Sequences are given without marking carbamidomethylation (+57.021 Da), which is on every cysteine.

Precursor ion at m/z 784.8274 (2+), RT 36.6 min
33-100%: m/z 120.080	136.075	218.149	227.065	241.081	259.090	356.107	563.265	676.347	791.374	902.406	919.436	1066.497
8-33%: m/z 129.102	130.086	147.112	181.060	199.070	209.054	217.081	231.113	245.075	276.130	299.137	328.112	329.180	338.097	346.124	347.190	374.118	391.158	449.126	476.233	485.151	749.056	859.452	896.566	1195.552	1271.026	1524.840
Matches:
* EDEEFQDISEEAK: almost certain
Precursor error: -7.9 ppm; From protein: Myosin light chain kinase family member 4 (MYLK4, Q86YV6); Organism: Homo sapiens; Measured neutral mass: 1567.640 Da
What each peak is:
  147.112 y1
  218.149 y2
  347.190 y3
  476.233 y4
  563.265 y5
  676.347 y6
  791.374 y7
  919.436 y8
  1066.497 y9
  1195.552 y10
  245.075 b2
  374.118 b3
  129.102 y1-H2O
  130.086 y1-NH3
  329.180 y3-H2O
  902.406 y8-NH3
  227.065 b2-H2O
  356.107 b3-H2O
  485.151 b4-H2O
  217.081 a2
  346.124 a3
  241.081 EE-H2O internal
  259.090 EE internal
  391.158 FQD internal
  120.080 F immonium

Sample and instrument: This sample is of Homo sapiens origin. Fragmentation = HCD.